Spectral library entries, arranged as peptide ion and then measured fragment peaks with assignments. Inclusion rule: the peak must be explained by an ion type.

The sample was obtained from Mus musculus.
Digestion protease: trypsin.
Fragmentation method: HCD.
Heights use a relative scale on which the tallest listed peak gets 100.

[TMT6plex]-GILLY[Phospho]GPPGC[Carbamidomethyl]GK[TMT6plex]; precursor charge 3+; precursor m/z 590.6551
926.491   46 b6
747.404   74 y5
650.347   46 y4
626.445   49 b4
598.449   9 a4
593.330   25 y3
513.358   70 b3
433.296   36 y2
422.729   14 y6++
400.274   46 b2
376.275   55 y1
372.280   23 a2
287.192   9 b1
230.170   60 cleaved tag
216.042   100 Y(ph) immonium
155.081   24 GP internal
136.076   14 Y immonium
P(correct): 0.99

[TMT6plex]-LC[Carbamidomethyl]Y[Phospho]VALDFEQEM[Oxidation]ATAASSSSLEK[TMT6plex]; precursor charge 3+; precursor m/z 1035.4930
1548.686   12 b10
1420.637   49 b9
1292.588   27 y21-H2O++
1291.596   23 b8
1280.688   22 y11
1209.649   26 y10
1144.529   100 b7
1108.596   36 y9
1037.569   51 y8
1029.503   65 b6
966.528   70 y7
916.422   76 b5
879.490   24 y6
845.380   33 b4
792.463   28 y5
746.312   23 b3
705.433   25 y4
618.401   24 y3
505.318   33 y2
387.152   8 EQE internal
376.275   68 y1
343.253   29 b1
315.257   10 a1
277.118   8 FE internal
277.085   11 EM[Oxidation] internal
259.074   21 EM[Oxidation]-H2O internal
258.108   22 EQ internal
240.097   13 EQ-H2O internal
230.170   87 cleaved tag
136.075   9 Y immonium
120.081   83 F immonium
102.055   8 E immonium
101.071   9 Q immonium
P(correct): 0.99

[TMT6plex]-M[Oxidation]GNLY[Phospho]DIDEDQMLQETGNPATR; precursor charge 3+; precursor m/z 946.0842
1247.515   21 b8
1217.579   16 y11
1132.492   37 b7
1086.549   55 y10
1068.490   13 b7-CH4SO
1019.405   74 b6
973.466   70 y9
956.436   28 y9-NH3
955.404   26 b6-CH4SO
904.379   21 b5
845.407   65 y8
827.394   17 y8-H2O
716.366   69 y7
661.351   27 b4
615.318   51 y6
558.296   18 y5
548.267   24 b3
444.255   100 y4
427.228   31 y4-NH3
360.101   22 DED internal
258.108   14 QE internal
245.076   43 DE internal
244.092   33 DQ internal
242.149   17 LQ internal
230.169   32 cleaved tag
229.118   15 DI internal
217.081   17 DE-CO internal
216.041   32 Y(ph) immonium
201.122   23 DI-CO internal
175.118   49 y1
136.075   29 Y immonium
102.055   19 E immonium
101.071   24 Q immonium
P(correct): 0.99